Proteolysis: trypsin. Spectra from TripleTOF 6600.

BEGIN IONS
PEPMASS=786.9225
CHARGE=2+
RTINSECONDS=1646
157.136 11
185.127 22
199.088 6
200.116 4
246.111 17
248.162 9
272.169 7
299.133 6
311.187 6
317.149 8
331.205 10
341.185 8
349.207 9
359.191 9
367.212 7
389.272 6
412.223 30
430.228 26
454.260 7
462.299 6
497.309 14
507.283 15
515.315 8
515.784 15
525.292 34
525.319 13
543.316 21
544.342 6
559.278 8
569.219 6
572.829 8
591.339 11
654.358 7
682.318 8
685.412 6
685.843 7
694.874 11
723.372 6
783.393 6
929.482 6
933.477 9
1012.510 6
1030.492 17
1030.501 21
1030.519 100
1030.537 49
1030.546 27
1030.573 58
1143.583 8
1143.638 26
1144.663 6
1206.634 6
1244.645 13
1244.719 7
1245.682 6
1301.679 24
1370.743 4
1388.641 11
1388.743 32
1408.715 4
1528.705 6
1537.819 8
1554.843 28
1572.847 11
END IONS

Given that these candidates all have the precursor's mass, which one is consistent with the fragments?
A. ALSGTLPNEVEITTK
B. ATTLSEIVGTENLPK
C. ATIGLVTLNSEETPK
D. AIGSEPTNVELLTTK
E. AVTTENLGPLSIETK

A: ALSGTLPNEVEITTK.

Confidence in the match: very high, 99%
What each peak is: y2 248.162 | y3 349.207 | y4 462.299 | y5 591.339 | y8 933.477 | y9 1030.537 | y9++ 515.784 | y10 1143.638 | y12 1301.679 | y13 1388.743 | y13++ 694.874 | b2 185.127 | b5 430.228 | b6 543.316 | y3-H2O 331.205 | y13-H2O 1370.743 | b5-H2O 412.223 | b12-H2O 1206.634 | b14-H2O 1408.715 | a2 157.136 | precursor 1572.847 | internal SGT 246.111